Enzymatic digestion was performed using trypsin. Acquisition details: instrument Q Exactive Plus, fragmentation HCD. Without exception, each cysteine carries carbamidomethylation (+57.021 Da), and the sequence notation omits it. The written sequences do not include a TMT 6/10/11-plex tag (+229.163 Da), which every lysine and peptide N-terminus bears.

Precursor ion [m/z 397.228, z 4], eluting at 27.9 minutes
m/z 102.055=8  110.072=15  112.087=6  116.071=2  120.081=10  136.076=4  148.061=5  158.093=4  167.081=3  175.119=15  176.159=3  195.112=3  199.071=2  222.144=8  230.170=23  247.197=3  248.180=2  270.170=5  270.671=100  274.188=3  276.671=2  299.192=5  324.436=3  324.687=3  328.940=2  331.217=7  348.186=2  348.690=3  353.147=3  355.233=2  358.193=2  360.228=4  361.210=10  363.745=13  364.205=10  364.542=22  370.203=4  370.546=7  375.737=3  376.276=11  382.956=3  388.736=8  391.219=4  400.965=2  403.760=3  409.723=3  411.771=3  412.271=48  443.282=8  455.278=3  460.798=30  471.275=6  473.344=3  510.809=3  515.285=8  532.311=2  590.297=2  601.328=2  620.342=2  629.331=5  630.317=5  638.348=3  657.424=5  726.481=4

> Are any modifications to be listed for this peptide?
Yes. Reportable: phosphorylation on S3.

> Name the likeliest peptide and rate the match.
1) TAS(ph)PPPPPKR | 99%

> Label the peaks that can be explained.
175.119: y1
726.481: y4
363.745: y4 2+
412.271: y5 2+
460.798: y6 2+
331.217: b1
158.093: y1-NH3
355.233: y4-NH3 2+
403.760: y5-NH3 2+
471.275: b3-H3PO4
112.087: immonium R-NH3
230.170: whole tag

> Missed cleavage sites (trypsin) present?
Cleavage was missed after K9, for a total of 1.

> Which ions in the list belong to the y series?
y1, y4, y5 and y6.